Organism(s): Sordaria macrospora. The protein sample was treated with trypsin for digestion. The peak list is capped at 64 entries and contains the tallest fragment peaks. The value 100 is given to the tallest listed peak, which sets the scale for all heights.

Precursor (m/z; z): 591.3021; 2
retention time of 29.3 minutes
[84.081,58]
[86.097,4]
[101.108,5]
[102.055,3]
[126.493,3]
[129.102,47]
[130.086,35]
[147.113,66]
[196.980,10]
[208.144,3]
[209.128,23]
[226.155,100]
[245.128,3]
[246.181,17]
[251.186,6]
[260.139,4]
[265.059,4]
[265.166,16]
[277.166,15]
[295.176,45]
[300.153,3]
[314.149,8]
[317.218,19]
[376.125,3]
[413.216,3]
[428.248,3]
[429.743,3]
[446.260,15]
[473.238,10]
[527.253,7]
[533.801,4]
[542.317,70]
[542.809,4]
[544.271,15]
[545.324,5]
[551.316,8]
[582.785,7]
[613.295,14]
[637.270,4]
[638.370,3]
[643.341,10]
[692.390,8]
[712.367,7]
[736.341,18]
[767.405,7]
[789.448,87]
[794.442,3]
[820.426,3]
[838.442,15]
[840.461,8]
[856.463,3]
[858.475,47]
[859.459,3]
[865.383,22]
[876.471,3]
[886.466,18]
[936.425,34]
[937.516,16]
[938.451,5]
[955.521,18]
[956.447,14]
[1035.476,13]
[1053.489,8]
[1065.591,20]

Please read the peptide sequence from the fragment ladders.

The uncharged mass of the precursor at m/z 591.3021 (2+) is 1180.590 Da.

In the y series, reading runs from the C-terminus and begins at water plus a proton (19.018):
y1 147.113: +128.095 = K
y2 246.181: +99.068 = V
y3 317.218: +71.037 = A
y4 446.260: +129.042 = E
y5 545.324: +99.064 = V
y6 692.390: +147.066 = F
y7 789.448: +97.058 = P
y8 956.447: +166.999 = S(+79.97)
y9 1053.489: +97.042 = P
What is left from the last y ion to MH+: 128.11 = K

Series: b; read from: N-terminus; start: a proton (1.007):
b2 226.155: +225.148 = a gap that could be K + P
b? 637.270: +411.115 = unidentified residues
b? 736.341: +99.071 = V
b? 865.383: +129.042 = E
b? 936.425: +71.042 = A
b? 1035.476: +99.051 = V
Beyond the last b ion, up to the whole peptide (MH+, less water): 128.11 = K

KPS[Phospho]PFVEAVK is the matched peptide, and its calculated mass is 1180.589 Da.

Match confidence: high, 99%
Ion assignments: 84.081 (imm. K-NH3), 101.108 (a1), 102.055 (imm. E), 129.102 (y1-H2O), 130.086 (y1-NH3), 147.113 (y1), 208.144 (b2-H2O), 209.128 (b2-NH3), 226.155 (b2), 245.128 (internal PF), 246.181 (y2), 265.059 (internal PS[Phospho]), 295.176 (b3-H3PO4), 300.153 (internal VEA), 317.218 (y3), 376.125 (b3-NH3), 428.248 (y4-H2O), 429.743 (y8-H3PO4²⁺), 446.260 (y4), 473.238 (internal PFVE), 527.253 (y9²⁺), 542.317 (parent-H3PO4²⁺), 544.271 (internal PFVEA), 545.324 (y5), 582.785 (parent-NH3²⁺), 637.270 (b5), 638.370 (b6-H3PO4), 643.341 (internal PFVEAV), 692.390 (y6), 736.341 (b6), 767.405 (b7-H3PO4), 789.448 (y7), 838.442 (b8-H3PO4), 858.475 (y8-H3PO4), 865.383 (b7), 936.425 (b8), 937.516 (b9-H3PO4), 955.521 (y9-H3PO4), 956.447 (y8), 1035.476 (b9), 1053.489 (y9)